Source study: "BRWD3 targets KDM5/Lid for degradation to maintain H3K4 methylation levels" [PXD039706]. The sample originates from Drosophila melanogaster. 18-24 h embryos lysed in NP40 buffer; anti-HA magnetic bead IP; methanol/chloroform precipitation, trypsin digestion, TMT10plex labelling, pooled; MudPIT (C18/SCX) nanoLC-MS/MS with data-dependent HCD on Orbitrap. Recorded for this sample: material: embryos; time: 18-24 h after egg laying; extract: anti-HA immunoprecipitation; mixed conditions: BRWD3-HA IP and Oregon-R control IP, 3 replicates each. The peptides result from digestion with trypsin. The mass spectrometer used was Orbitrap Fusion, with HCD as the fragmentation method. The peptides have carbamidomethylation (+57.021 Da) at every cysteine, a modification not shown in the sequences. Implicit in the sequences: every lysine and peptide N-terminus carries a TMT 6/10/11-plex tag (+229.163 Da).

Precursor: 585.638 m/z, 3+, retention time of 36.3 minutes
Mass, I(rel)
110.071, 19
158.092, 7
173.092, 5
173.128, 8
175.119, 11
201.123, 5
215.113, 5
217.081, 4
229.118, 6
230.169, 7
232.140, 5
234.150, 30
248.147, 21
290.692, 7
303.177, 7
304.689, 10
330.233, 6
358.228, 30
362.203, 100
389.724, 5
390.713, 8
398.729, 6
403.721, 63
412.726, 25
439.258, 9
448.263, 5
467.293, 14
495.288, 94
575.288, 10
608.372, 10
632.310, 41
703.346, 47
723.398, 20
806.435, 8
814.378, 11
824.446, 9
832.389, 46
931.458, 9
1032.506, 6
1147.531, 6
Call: QHIDTVEAGGNTAGR, probability 99%
Modifications: only the fixed ones | Elemental formula: C69[13C]4H120N23[15N]O26 | Calculated monoisotopic mass: 1753.8910 Da | Intensity explained: 91% | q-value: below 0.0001 | Neutral mass: 1753.892 Da
Peak labels: 175.12 (y1), 232.14 (y2), 303.18 (y3), 575.29 (y6), 632.31 (y7), 703.35 (y8), 832.39 (y9), 931.46 (y10), 1032.51 (y11), 1147.53 (y12), 358.23 (b1), 495.29 (b2), 248.15 (b2^2), 608.37 (b3), 304.69 (b3^2), 723.40 (b4), 362.20 (b4^2), 824.45 (b5), 412.73 (b5^2), 158.09 (y1-17), 215.11 (y2-17), 814.38 (y9-18), 806.44 (b5-18), 403.72 (b5-18^2), 330.23 (a1), 467.29 (a2), 173.09 (internal-TA), 173.13 (internal-TV-28), 201.12 (internal-TV), 217.08 (internal-DT), 229.12 (internal-ID), 110.07 (imm(H)), 230.17 (intact tag)